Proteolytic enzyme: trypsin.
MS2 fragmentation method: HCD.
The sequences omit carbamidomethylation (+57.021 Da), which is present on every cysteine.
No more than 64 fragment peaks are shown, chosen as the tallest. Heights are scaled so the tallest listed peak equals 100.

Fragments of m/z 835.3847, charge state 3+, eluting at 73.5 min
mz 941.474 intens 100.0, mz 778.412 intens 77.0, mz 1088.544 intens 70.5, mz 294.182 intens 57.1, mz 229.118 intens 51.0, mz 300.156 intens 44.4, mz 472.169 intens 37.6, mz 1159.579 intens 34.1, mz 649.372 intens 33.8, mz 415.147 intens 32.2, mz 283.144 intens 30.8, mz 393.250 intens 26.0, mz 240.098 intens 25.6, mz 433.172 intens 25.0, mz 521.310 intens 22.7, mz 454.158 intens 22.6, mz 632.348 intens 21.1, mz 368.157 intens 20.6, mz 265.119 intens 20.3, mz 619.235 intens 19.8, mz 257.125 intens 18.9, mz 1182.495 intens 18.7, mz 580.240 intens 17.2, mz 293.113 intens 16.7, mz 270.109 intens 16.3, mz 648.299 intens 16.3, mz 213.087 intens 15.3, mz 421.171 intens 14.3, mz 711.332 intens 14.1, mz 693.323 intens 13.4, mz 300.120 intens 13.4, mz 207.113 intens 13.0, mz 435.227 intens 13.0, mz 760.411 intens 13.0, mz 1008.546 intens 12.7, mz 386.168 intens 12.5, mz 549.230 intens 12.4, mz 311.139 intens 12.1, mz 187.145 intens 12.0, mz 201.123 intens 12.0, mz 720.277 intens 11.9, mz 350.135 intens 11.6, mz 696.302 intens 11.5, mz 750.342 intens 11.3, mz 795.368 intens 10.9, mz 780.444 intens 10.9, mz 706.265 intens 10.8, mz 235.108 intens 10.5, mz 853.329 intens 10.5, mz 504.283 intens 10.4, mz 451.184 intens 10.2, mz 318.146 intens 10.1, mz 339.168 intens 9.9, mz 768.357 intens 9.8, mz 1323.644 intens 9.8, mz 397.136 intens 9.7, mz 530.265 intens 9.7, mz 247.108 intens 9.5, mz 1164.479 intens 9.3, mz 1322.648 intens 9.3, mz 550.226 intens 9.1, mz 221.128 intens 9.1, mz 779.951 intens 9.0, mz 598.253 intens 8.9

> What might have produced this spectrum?
IDAYTFGPDSDYAFYEQQVFK - very strong

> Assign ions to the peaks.
y2 +FK at 294.182; y3 +V at 393.250; y4 +Q at 521.310; y5 +Q at 649.372; y6 +E at 778.412; y7 +Y at 941.474; y8 +F at 1088.544; y9 +A at 1159.579; y10 +Y at 1322.648; b2 +ID at 229.118; b3 +A at 300.156; b6 +YTF at 711.332; b7 +G at 768.357; b11 at 1182.495; y4-NH3 at 504.283; b6-H2O at 693.323; b7-H2O at 750.342; b11-H2O at 1164.479; a2 at 201.123; int. AY-CO at 207.113; int. PD at 213.087; int. AY at 235.108; int. YT-H2O at 247.108; int. QQ at 257.125; int. YT at 265.119; int. GPD at 270.109; int. FY-CO at 283.144; int. YE at 293.113; int. PDS at 300.120; int. FY at 311.139; int. DAY at 350.135; int. EQQ-H2O at 368.157; int. EQQ at 386.168; int. PDSD at 415.147; int. YEQ at 421.171; int. DAYT at 451.184; int. YEQQ at 549.230; y10 isotope at 1323.644

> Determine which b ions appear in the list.
b2, b3, b6, b7 and b11.

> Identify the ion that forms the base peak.
The m/z 941.474 peak is y7, meaning the last 7 residues (YEQQVFK), charge 1+.

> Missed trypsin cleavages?
There are none.

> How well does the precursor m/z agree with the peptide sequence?
We calculate m/z 835.3813, so the error is +4.1 ppm.